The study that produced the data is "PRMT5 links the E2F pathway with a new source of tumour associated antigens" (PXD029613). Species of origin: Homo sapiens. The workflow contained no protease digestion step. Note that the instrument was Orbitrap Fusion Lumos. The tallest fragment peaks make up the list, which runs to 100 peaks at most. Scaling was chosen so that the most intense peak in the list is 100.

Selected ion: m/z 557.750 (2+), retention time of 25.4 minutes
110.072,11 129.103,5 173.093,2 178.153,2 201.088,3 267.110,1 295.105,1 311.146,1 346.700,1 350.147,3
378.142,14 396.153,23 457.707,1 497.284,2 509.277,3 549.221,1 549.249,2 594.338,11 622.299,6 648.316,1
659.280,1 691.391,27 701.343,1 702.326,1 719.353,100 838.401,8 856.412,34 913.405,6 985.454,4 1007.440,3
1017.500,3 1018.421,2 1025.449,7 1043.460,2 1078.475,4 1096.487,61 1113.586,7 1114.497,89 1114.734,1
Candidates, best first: {"EEHPGSRMTA": 0.99}
Calculated monoisotopic mass: 1113.4873 Da | Explained intensity: 66% | Species: Homo sapiens | Precursor neutral mass: 1113.485 Da | Order not fixed by the main ion series: G5-T9
Explained peaks: [(110.07, "imm. H"), (173.09, "y2-H2O"), (267.11, "int(EH)"), (378.14, "b3-H2O"), (396.15, "b3"), (622.30, "y6"), (701.34, "y7-H2O"), (702.33, "y7-NH3"), (719.35, "y7"), (838.40, "y8-H2O"), (856.41, "y8"), (985.45, "y9"), (1007.44, "b9-H2O"), (1025.45, "b9"), (1114.50, "precursor")]